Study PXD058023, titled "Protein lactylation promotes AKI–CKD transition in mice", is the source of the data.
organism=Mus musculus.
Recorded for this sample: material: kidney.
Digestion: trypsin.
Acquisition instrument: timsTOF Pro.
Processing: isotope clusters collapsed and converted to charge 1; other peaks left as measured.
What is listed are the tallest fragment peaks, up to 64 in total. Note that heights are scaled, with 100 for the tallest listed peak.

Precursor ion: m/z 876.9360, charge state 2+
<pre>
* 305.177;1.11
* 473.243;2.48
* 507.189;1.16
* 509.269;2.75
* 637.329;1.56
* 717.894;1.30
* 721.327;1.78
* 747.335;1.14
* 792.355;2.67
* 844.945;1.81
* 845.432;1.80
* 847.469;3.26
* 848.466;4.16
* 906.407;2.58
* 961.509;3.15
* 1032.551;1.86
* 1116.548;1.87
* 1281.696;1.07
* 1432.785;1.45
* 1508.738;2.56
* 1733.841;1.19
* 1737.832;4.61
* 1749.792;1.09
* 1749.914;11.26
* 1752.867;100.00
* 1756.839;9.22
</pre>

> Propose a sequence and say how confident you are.
MLDM[Oxidation]K[hydroxyisobutyryl]ANPIQGFSAK
Est. probability: 0.85
Could also be: M[Oxidation]LDMK[hydroxyisobutyryl]ANPIQGFSAK (confidence 0.05)

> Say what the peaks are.
| m/z | ion |
|---|---|
| 1752.867 | p |
| 847.469 | y8 |
| 961.509 | y9 |
| 509.269 | y5 |
| 792.355 | b6 |
| 906.407 | b7 |
| 1508.738 | y13 |
| 1116.548 | b9 |
| 1032.551 | y10 |
| 721.327 | b5 |
| 637.329 | y6 |
| 507.189 | b4 |
| 305.177 | y3 |

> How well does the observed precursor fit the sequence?
Theoretical m/z 876.9366; mass error -0.7 ppm.

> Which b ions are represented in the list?
b4, b5, b6, b7 and b9.

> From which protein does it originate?
Cytochrome c oxidase subunit 4 isoform 1, mitochondrial (Cox4i1, P19783), residues 145 to 159.